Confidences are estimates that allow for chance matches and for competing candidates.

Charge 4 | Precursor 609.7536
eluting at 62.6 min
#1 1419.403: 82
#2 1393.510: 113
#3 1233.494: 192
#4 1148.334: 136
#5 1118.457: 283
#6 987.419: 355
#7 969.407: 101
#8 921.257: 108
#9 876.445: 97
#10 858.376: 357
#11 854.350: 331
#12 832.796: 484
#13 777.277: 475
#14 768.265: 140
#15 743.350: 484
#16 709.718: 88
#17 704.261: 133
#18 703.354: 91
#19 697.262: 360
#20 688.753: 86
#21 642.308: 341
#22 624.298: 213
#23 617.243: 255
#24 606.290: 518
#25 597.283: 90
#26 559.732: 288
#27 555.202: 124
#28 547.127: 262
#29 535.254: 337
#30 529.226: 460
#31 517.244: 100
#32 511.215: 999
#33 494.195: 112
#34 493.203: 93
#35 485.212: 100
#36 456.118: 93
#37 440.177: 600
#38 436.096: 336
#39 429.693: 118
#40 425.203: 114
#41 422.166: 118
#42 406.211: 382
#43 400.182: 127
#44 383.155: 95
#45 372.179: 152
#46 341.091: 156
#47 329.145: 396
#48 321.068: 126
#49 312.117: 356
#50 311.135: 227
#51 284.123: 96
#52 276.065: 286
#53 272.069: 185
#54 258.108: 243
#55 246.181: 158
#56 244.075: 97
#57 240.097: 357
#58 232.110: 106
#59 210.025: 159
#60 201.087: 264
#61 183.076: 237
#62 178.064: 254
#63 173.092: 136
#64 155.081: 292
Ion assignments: b_5-H2O at 511.215; b_4-H2O at 440.177; y_5 at 606.290; y_13-NH3(2+) at 832.796; y_6 at 743.350; y_12(2+) at 777.277; b_5 at 529.226; internal AEQ at 329.145; y_3 at 406.211; y_11(2+) at 697.262; internal EQ-H2O at 240.097; y_7 at 858.376; b_3-H2O at 312.117; y_8 at 987.419; b_6 at 642.308; y_4 at 535.254; internal C[+57.0215]C[+57.0215]D at 436.096; y_9(2+) at 559.732; internal C[+57.0215]D at 276.065; y_9 at 1118.457; b_2 at 201.087; y_10(2+) at 617.243; internal EQ at 258.108; b_2-H2O at 183.076; internal AEQ-H2O at 311.135; b_6-H2O at 624.298; y_10 at 1233.494; y_2 at 246.181; y_6(2+) at 372.179; y_12-H2O(2+) at 768.265; a_2 at 173.092; internal AEQA at 400.182; internal C[+57.0215]C[+57.0215] at 321.068; y_7(2+) at 429.693; y_11 at 1393.510; y_8-H2O at 969.407; y_8-H2O(2+) at 485.212; y_4-H2O at 517.244; y_11-NH3(2+) at 688.753
Candidates:
#1 EAEQALLQC[+57.0215]C[+57.0215]DMEDHAEC[+57.0215]VK: 0.99
Formula: C96H154N28O38S4 | Monoisotopic mass: 2434.9862 Da | Error: -0.4 ppm | Matched intensity: 77% | Bonds covered: 14 of 19 | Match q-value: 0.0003

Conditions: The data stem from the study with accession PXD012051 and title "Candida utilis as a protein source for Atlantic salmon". Organism: Salmo salar. Sample details: material: blood plasma. The digesting enzyme was trypsin. Spectrometer: Q Exactive.